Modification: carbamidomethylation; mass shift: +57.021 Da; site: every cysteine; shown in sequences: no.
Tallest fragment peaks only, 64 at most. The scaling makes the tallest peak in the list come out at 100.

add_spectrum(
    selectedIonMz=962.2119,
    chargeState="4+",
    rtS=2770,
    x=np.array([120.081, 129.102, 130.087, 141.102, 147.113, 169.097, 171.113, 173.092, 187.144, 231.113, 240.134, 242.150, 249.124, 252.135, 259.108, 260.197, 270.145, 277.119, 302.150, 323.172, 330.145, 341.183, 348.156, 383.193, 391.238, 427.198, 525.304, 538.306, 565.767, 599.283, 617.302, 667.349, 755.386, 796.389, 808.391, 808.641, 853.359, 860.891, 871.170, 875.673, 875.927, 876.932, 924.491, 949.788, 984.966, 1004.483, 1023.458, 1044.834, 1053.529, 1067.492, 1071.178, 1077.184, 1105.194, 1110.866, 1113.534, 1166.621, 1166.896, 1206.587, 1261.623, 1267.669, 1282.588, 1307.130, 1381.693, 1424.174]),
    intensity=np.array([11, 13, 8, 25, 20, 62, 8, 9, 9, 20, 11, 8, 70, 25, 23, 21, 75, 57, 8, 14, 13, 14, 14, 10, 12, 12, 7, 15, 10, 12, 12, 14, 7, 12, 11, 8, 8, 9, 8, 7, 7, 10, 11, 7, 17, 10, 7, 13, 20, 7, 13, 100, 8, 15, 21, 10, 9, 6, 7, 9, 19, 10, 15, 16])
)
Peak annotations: [(1077.184, "y29+++"), (270.145, "int(PAT)"), (249.124, "a2"), (169.097, "int(AP)"), (277.119, "b2"), (141.102, "int(AP-CO)"), (252.135, "int(PAT-H2O)"), (259.108, "b2-H2O"), (1113.534, "y19++"), (260.197, "y2"), (1053.529, "y8"), (147.113, "y1"), (984.966, "y16++"), (1424.174, "y25++"), (1110.866, "y30+++"), (538.306, "y4"), (1381.693, "y11"), (348.156, "b3"), (667.349, "y5"), (341.183, "int(APAT)"), (1044.834, "y28+++"), (330.145, "b3-H2O"), (129.102, "y1-H2O"), (617.302, "int(PPSTPH)"), (796.389, "y6"), (599.283, "b6-H2O"), (391.238, "y3"), (427.198, "b4-H2O"), (120.081, "Imm-F"), (924.491, "y7"), (240.134, "int(APA)"), (383.193, "int(TPPS)"), (1307.130, "y23++"), (876.932, "y14++"), (1166.621, "y9"), (1166.896, "y32+++"), (173.092, "int(AT)"), (1267.669, "y10"), (130.087, "y1-NH3"), (755.386, "y12++"), (949.788, "y25+++"), (1206.587, "y21++")]
Hits:
  EFAPATPPSTPHNSSVGSLSENEQNTIEKEEFMLK (confidence 99%)
Taxon: Homo sapiens | Precursor neutral mass: 3844.818 Da

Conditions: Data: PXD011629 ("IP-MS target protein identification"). Digested with trypsin. Fragmentation: HCD.